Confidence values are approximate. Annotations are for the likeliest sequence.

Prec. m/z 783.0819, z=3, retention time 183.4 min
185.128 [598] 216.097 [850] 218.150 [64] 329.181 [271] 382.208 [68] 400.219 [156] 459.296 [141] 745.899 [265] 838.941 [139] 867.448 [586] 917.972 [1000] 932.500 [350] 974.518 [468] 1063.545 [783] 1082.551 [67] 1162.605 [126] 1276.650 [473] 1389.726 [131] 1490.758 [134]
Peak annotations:
y(2) 218.15
y(4) 459.30
y(8) 932.50
y(9) 1063.55
y(10) 1162.61
y(11) 1276.65
y(12) 1389.73
y(13)²⁺ 745.90
y(14)²⁺ 838.94
y(15)²⁺ 867.45
y(16)²⁺ 917.97
y(17)²⁺ 974.52
b(2) 185.13
b(4) 400.22
y(3)-NH3 329.18
b(4)-H2O 382.21
int SQ 216.10
Top candidate: LASQLTGWTLNVMTEKDIQAK
Estimated confidence: firm
Other possibilities: none found
Mass error: -0.6 ppm | Intensity explained: 97% | From protein: Transcription termination/antitermination protein NusA (nusA, Q88DV6) | Location: 329-349 | Species: Pseudomonas putida | Neutral mass: 2346.224 Da | Order not shown by the fragments: L1-A2, S3-Q4, T14-D17, I18-Q19, A20-K21

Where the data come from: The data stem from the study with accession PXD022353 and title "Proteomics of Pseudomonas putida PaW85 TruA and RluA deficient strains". Sampled organism(s): Pseudomonas putida KT2440. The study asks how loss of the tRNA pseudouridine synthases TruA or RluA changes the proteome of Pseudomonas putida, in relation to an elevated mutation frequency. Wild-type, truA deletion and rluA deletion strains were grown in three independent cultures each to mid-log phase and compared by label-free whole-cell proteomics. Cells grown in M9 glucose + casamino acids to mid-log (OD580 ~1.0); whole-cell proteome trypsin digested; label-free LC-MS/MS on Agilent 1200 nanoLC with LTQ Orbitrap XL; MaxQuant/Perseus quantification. The sample: strain: PaW85 (KT2440 isogenic); material: whole cells; genotype: wild type; medium: M9 glucose + casamino acids; time: mid-log phase. The proteins had been digested by trypsin. The instrument was LTQ Orbitrap XL.